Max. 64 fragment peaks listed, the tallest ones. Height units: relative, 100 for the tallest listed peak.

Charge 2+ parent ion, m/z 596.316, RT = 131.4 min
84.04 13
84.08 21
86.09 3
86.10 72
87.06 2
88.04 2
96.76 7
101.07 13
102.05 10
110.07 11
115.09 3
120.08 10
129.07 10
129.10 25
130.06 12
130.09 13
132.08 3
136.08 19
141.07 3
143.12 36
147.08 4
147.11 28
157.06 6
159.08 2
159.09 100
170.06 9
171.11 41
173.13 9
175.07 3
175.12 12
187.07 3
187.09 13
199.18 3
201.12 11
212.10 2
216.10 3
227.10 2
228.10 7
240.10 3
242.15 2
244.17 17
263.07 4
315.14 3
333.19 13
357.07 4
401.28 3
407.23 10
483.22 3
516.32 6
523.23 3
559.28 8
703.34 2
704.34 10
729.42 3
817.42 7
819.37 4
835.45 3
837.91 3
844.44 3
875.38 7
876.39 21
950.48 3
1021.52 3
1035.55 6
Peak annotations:
147.11 → y1 +K
244.17 → y2 +P
407.23 → y3 +Y
835.45 → y7
950.48 → y8 +D
1021.52 → y9 +A
171.11 → b2 +VA
242.15 → b3 +A
129.10 → y1-H2O
130.09 → y1-NH3
143.12 → a2
84.08 → imm(K-NH3)
86.10 → imm(L/I)
88.04 → imm(D)
136.08 → imm(Y)
Peptide call: VAADDTVLYPK 0.99
Molecular formula: C54H86N12O18
Calculated monoisotopic mass: 1190.6183 Da
Share of listed intensity explained: 42%
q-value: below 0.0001

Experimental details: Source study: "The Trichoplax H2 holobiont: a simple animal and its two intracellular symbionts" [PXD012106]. The sample was prepared from Trichoplax sp. H2. The sample: material: whole animals. The peptides result from digestion with trypsin. Spectra were recorded on Q Exactive using HCD fragmentation.